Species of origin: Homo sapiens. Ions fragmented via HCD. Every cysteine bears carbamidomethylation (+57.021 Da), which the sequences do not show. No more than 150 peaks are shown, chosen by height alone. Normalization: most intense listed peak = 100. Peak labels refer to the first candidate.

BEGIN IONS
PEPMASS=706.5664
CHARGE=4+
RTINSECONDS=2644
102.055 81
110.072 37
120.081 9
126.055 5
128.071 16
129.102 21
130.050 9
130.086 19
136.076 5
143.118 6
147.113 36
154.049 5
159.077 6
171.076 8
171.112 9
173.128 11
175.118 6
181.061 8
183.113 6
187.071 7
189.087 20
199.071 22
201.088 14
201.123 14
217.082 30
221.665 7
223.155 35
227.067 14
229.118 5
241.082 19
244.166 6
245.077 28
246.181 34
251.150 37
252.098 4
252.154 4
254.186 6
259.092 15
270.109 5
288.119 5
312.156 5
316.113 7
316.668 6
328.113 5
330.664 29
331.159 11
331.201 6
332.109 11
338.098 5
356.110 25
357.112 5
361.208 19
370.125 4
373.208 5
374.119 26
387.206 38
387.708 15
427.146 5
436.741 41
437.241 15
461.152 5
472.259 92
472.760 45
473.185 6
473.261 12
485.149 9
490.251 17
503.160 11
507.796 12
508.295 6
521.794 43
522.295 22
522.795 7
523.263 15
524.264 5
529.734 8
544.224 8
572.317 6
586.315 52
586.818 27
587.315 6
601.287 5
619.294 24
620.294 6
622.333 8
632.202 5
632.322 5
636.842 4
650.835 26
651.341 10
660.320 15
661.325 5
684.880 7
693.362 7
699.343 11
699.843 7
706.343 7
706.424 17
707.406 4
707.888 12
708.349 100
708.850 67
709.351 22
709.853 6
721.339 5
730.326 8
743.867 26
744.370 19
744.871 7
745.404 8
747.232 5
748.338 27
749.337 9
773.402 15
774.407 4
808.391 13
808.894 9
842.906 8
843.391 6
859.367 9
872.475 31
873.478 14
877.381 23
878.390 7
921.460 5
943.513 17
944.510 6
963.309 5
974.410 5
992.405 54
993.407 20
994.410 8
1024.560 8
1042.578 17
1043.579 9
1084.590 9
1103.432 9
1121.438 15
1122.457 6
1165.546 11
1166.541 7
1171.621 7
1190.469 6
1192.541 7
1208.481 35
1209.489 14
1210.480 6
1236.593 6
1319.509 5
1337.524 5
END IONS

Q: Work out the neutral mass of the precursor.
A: From (m/z − 1.00728) × 4 we get 2822.236 Da.

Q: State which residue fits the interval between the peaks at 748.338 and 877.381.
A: Delta = 129.043; match: glutamate (E) (residue mass 129.043).

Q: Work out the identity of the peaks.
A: 147.11: y(1) | 246.18: y(2) | 361.21: y(3) | 490.25: y(4) | 619.29: y(5) | 748.34: y(6) | 877.38: y(7) | 992.41: y(8) | 1121.44: y(9) | 1208.48: y(10) | 1337.52: y(11) | 251.15: b(2) | 523.26: b(5) | 660.32: b(6) | 330.66: b(6)^2+ | 773.40: b(7) | 387.21: b(7)^2+ | 872.48: b(8) | 436.74: b(8)^2+ | 943.51: b(9) | 472.26: b(9)^2+ | 1042.58: b(10) | 521.79: b(10)^2+ | 1171.62: b(11) | 586.32: b(11)^2+ | 650.84: b(12)^2+ | 708.35: b(13)^2+ | 743.87: b(14)^2+ | 808.39: b(15)^2+ | 129.10: y(1)-18 | 130.09: y(1)-17 | 601.29: y(5)-18 | 730.33: y(6)-18 | 859.37: y(7)-18 | 1103.43: y(9)-18 | 1190.47: y(10)-18 | 1319.51: y(11)-18 | 1024.56: b(10)-18 | 699.34: b(13)-18^2+ | 842.91: b(16)-18^2+ | 843.39: b(16)-17^2+ | 223.16: a(2) | 632.32: a(6) | 143.12: internal VA-28 | 159.08: internal DA-28 | 171.11: internal VA | 173.13: internal IS-28 | 183.11: internal IS-18 | 187.07: internal DA | 189.09: internal ES-28 | 199.07: internal ES-18 | 201.09: internal AE | 201.12: internal IS | 217.08: internal ES | 227.07: internal ED-18 | 229.12: internal VE | 241.08: internal EE-18 | 245.08: internal ED | 259.09: internal EE | 270.11: internal AES-18 | 288.12: internal AES | 316.11: internal EDA | 332.11: internal SED | 356.11: internal EED-18 | 374.12: internal EED | 461.15: internal ESED | 473.19: internal VEED | 503.16: internal EDEE | 102.06: E immonium | 110.07: H immonium | 252.15: b(2) isotope | 357.11: internal EED-18 isotope | 387.71: b(7)^2+ isotope | 437.24: b(8)^2+ isotope | 472.76: b(9)^2+ isotope | 473.26: b(9)^2+ 2nd isotope | 522.30: b(10)^2+ isotope | 522.80: b(10)^2+ 2nd isotope | 524.26: b(5) isotope | 586.82: b(11)^2+ isotope | 587.32: b(11)^2+ 2nd isotope | 620.29: y(5) isotope | 651.34: b(12)^2+ isotope | 661.33: b(6) isotope | 699.84: b(13)-18^2+ isotope | 708.85: b(13)^2+ isotope | 709.35: b(13)^2+ 2nd isotope | 709.85: b(13)^2+ 3rd isotope | 744.37: b(14)^2+ isotope | 744.87: b(14)^2+ 2nd isotope | 749.34: y(6) isotope | 774.41: b(7) isotope | 808.89: b(15)^2+ isotope | 873.48: b(8) isotope | 878.39: y(7) isotope | 944.51: b(9) isotope | 993.41: y(8) isotope | 994.41: y(8) 2nd isotope | 1043.58: b(10) isotope | 1209.49: y(10) isotope

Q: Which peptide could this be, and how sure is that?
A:
#1 HISGQHLVAVEEDAESEDEEEEDVK (near certain, 99%)

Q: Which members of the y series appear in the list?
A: y1, y2, y3, y4, y5, y6, y7, y8, y9, y10 and y11.

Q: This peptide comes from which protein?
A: Nucleophosmin (NPM1, P06748), residues 110 to 134.

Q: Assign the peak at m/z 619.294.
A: m/z 619.294 = y(5); the last 5 residues (EEDVK), charge 1+.

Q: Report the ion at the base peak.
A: That peak, m/z 708.349, is b(13)^2+: the first 13 residues (HISGQHLVAVEED), charge 2+.